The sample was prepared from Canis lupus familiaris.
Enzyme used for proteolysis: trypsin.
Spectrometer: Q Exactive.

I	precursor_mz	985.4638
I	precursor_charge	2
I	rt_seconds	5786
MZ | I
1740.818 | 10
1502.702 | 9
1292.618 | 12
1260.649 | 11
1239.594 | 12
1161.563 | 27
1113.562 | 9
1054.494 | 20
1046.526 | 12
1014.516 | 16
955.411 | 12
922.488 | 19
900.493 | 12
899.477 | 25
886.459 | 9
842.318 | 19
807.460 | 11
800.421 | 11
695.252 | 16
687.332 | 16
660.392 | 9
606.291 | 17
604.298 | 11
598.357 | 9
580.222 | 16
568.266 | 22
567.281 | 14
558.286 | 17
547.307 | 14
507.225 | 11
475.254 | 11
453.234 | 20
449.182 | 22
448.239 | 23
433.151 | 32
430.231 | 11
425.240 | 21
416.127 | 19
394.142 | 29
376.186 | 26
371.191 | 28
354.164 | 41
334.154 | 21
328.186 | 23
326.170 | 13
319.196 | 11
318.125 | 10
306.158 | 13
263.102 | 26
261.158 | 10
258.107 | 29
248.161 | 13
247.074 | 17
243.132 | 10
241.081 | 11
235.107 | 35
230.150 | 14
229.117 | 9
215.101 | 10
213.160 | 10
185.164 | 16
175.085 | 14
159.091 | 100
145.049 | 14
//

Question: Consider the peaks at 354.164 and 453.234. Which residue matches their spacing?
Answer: The residue matching the gap of 99.070 is valine (V), residue mass 99.068.

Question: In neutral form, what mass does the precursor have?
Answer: From (m/z − 1.00728) × 2 we get 1968.913 Da.

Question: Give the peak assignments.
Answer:
ion	m/z
W immonium	159.091
b3	354.164
internal DFL	376.186
y4	448.239
internal LVD	328.186
internal DFW	449.182
b5	568.266
a4	425.240
b4	453.234
y8	922.488
y2-H2O	230.150
y5	547.307
y2	248.161
a3	326.170
internal LVDF	475.254
y3	319.196
y4-H2O	430.231
b2	241.081
y7	807.460
y6	660.392

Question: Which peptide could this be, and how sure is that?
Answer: [-17.0265]-QELVDFWM[+15.9949]DFLVEATK (99%)

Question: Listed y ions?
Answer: y2, y3, y4, y5, y6, y7 and y8.

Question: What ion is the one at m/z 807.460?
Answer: It is y7 at m/z 807.460: the last 7 residues (FLVEATK), charge 1+.

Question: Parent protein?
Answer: mitogen-activated protein kinase kinase kinase (MAP3K5, A0A8C0M897), residues 528 to 543.

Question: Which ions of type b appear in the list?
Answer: b2, b3, b4 and b5.